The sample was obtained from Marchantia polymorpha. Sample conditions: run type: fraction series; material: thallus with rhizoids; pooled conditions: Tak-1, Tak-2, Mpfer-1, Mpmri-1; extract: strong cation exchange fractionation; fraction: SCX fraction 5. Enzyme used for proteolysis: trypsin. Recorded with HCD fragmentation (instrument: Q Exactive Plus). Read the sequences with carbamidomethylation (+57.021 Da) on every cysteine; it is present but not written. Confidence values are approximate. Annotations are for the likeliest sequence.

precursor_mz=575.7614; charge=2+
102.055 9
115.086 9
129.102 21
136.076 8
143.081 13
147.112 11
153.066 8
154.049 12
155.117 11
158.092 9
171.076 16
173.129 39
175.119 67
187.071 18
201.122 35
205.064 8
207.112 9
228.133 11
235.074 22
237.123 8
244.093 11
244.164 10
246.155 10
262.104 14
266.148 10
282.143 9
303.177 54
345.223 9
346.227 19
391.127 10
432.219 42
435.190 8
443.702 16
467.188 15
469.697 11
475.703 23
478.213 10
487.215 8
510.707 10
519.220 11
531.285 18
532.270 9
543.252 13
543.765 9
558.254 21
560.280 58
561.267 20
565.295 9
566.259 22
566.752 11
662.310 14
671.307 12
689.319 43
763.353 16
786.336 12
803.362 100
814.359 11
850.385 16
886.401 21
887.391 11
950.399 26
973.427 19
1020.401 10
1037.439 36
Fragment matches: 175.119 is y1, 303.177 is y2, 432.219 is y3, 560.280 is y4, 689.319 is y5, 803.362 is y6, 950.399 is y7, 475.703 is y7++, 1037.439 is y8, 519.220 is y8++, 201.122 is b2, 158.092 is y1-NH3, 543.252 is y4-NH3, 671.307 is y5-H2O, 786.336 is y6-NH3, 886.401 is y7-CH4SO, 443.702 is y7-CH4SO++, 467.188 is y7-NH3++, 973.427 is y8-CH4SO, 1020.401 is y8-NH3, 510.707 is y8-NH3++, 173.129 is a2, 543.765 is parent-CH4SO++, 566.752 is parent-H2O++, 235.074 is internal-SM[Oxidation], 244.093 is internal-NE, 391.127 is internal-M[Oxidation]NE, 102.055 is imm(E)
Candidate peptides: {"LSM[Oxidation]NEQEQR": 0.99}
Elemental formula: C44H75N15O19S; Matched intensity: 62%; Cleavages seen: 8 of 8; Residues whose order the peaks leave open: none